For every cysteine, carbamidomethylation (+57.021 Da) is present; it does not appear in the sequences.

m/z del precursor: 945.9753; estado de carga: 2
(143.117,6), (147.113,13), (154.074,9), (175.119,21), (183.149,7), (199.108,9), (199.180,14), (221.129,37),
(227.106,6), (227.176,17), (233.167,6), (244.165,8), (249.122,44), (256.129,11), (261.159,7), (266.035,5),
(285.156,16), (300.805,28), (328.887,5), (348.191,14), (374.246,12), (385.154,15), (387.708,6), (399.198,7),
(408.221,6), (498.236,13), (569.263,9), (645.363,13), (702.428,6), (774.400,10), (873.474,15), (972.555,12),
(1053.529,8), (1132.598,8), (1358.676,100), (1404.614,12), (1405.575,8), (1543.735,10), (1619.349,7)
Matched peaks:
1358.676,y13
249.122,b2
221.129,a2
175.119,y1
285.156,int. VGQ
873.474,y9
348.191,b3
645.363,y7
972.555,y10
774.400,y8
1543.735,y15
1132.598,y11
Top hit: TFVGQPECVVEGALSAAR
Confidence: 99%
Modifications: only the fixed ones
Molecular formula: C81H131N23O27S
Cleavages seen: 9 of 17
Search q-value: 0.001
Protein match: Formimidoyltransferase-cyclodeaminase (Ftcd, O88618)
Location: 50-67
Protein's organism: Rattus norvegicus
Measured neutral mass: 1889.936 Da
Specificity: one end was not made by the enzyme
Residues whose order the peaks leave open: T1-F2, G4-Q5, P6-E7, G12-A17

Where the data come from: Source species: Rattus norvegicus. Recorded for this sample: strain: Sprague-Dawley; material: liver; treatment: none (standard diet alone); dose: 0 mg/kg body weight; medium: standard diet; time: 12 weeks. Protein digestion was performed with trypsin. Instrument and fragmentation method: Q Exactive, HCD.